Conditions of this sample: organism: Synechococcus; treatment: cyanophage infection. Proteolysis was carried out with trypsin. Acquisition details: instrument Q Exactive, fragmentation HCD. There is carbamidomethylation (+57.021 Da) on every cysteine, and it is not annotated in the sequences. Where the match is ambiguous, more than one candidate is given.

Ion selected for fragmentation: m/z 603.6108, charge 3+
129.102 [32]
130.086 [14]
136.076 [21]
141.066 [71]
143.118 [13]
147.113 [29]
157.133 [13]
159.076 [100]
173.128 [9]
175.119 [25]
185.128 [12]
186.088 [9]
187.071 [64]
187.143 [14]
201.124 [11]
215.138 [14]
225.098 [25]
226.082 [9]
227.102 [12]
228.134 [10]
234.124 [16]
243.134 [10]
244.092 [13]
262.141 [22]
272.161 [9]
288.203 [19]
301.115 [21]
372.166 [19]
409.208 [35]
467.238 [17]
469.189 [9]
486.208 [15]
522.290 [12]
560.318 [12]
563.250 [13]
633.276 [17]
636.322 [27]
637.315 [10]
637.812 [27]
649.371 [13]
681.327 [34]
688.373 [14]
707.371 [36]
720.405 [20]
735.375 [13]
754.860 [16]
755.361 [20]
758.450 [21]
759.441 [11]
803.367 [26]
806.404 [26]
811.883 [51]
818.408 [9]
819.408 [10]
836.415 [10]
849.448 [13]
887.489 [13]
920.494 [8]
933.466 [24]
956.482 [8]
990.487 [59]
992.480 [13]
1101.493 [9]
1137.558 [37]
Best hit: GENFSHFGPEANLFDK (almost certain, 99%)
PTMs: none | Chemical formula: C82H113N21O26 | Calculated monoisotopic mass: 1807.8166 Da | Share of listed intensity explained: 60% | Cleavages seen: 13 of 15 | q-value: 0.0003 | Measured neutral mass: 1807.811 Da | Residues the ladder does not order: G1-E2, A11-N12
Identified fragments: y1 147.113; y2 262.141; y3 409.208; y4 522.290; y6 707.371; y7 836.415; y8 933.466; y8^2 467.238; y9 990.487; y10 1137.558; y11^2 637.812; y12^2 681.327; y13^2 754.860; y14^2 811.883; b2 187.071; b3 301.115; y1-H2O 129.102; y1-NH3 130.086; y7-H2O 818.408; y14-NH3^2 803.367; a2 159.076; internal AN 186.088; internal SH 225.098; internal EN-H2O 226.082; internal PE 227.102; internal NL 228.134; internal EN 244.092; internal FSH 372.166; internal NFSH 486.208; y13^2 M+1 755.361